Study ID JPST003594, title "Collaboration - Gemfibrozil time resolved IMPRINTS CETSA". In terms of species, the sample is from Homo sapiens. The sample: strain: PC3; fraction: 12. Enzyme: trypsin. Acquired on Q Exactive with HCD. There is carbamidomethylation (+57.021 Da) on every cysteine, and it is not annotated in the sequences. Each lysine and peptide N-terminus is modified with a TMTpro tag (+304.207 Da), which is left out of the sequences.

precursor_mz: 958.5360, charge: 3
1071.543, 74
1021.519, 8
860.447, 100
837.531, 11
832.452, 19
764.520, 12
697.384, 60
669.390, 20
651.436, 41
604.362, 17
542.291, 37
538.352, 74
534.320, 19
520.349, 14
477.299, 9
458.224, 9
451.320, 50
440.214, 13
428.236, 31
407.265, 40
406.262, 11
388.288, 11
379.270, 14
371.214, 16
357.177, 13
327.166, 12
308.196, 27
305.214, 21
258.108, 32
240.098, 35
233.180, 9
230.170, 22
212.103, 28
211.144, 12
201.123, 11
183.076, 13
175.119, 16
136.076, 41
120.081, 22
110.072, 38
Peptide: TAGYYPNPPLVLSSDETLISK, probability 90%
Modifications: only the fixed ones
Molecular formula: C119[13C]14H211N25[15N]4O40
Monoisotopic mass: 2872.5719 Da
Error: +5.0 ppm
Matched intensity: 64%
Bond coverage: 10 of 20
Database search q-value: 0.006
Taxon: Homo sapiens
Neutral mass: 2872.586 Da
Residues the ladder does not order: P6-N7, P8-T17
Assignments: 136.076: Imm-Y | 201.123: internal LS | 211.144: internal PL | 212.103: internal PN | 305.214: cleaved tag | 308.196: internal PPL | 406.262: b1 | 407.265: internal PPLV | 451.320: y1 | 477.299: b2 | 520.349: internal PPLVL | 534.320: b3 | 538.352: y2 | 651.436: y3 | 669.390: a4 | 697.384: b4 | 764.520: y4 | 832.452: a5 | 860.447: b5 | 1071.543: b7